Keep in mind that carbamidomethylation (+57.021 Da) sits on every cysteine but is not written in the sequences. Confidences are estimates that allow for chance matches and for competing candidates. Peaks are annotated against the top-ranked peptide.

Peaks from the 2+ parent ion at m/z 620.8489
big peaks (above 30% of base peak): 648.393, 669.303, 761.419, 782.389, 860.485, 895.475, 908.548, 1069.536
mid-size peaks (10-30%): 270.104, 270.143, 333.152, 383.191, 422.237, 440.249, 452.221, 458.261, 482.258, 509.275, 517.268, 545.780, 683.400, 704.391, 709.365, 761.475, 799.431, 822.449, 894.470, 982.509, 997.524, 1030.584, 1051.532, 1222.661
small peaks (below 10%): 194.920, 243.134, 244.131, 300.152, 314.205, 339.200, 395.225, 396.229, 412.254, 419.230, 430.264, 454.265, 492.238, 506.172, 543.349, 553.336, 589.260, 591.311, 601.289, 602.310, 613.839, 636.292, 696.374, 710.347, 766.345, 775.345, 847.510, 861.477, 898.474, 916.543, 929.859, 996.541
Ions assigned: 648.393: y6 | 761.475: y7 | 908.548: y8 | 333.152: b3 | 543.349: y5-H2O
Candidate sequences: {"FGQFLSTSLLK": "fairly confident, 90%"}
Mods: none | Elemental formula: C59H93N13O16 | Theoretical neutral mass: 1239.6863 Da | Explained intensity: 11% | Cleavages seen: 3 of 10 | Source protein: Ecto-ADP-ribosyltransferase 4 (ART4, Q93070) | Location: 204-214 | Organism: Homo sapiens | Measured neutral mass: 1239.683 Da | Stretches of unproven order: F1-Q3, S6-K11

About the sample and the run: The biological material was derived from Homo sapiens. The study examines how metabolic syndrome relates to restenosis after stenting in peripheral arterial disease, profiling the proteome and lysine 2-hydroxyisobutyrylation (Khib) in human femoral artery tissue. Whole-proteome and Khib-modified peptide analyses were performed on restenotic vessels from patients with and without metabolic syndrome. Digestion protease: trypsin. Acquisition was done on timsTOF Pro. Processing: isotope clusters collapsed and converted to charge 1; other peaks left as measured.